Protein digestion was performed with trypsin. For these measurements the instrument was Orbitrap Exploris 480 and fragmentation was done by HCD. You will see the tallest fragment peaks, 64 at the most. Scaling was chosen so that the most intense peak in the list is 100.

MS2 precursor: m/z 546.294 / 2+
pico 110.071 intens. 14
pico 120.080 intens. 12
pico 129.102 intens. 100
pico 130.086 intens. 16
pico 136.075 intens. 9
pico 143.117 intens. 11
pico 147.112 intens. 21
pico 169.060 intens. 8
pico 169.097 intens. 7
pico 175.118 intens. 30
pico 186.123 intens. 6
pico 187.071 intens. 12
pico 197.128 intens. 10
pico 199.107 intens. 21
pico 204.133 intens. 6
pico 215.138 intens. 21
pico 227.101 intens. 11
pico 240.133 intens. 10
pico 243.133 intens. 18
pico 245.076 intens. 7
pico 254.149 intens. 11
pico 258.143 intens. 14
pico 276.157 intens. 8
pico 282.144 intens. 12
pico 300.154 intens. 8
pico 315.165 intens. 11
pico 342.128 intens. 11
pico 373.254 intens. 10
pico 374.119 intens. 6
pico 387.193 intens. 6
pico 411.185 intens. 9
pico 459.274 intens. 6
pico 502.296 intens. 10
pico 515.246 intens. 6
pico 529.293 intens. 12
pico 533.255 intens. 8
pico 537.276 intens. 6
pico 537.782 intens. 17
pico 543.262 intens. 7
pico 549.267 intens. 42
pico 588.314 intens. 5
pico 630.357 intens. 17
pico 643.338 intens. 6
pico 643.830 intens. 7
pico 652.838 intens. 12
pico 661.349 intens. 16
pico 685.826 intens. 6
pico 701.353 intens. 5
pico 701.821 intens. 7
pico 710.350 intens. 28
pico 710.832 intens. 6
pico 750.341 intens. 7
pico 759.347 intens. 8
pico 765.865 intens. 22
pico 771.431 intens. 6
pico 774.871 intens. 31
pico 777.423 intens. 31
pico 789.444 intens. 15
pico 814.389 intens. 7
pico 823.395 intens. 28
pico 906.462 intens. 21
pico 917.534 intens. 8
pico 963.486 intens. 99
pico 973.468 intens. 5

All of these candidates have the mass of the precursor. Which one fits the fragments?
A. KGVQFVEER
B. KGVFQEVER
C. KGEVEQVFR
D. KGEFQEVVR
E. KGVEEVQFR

D, i.e. KGEFQEVVR. Ion types: b and y; matched: 4 for A, 4 for B, 6 for C, 9 for D and 4 for E.

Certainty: 0.99
Interpreted peaks: 120.08 is F immonium | 169.10 is b2-NH3 | 175.12 is y1 | 186.12 is b2 | 315.17 is b3 | 373.25 is y3 | 502.30 is y4 | 537.78 is p-NH3^2+ | 630.36 is y5 | 777.42 is y6 | 906.46 is y7 | 963.49 is y8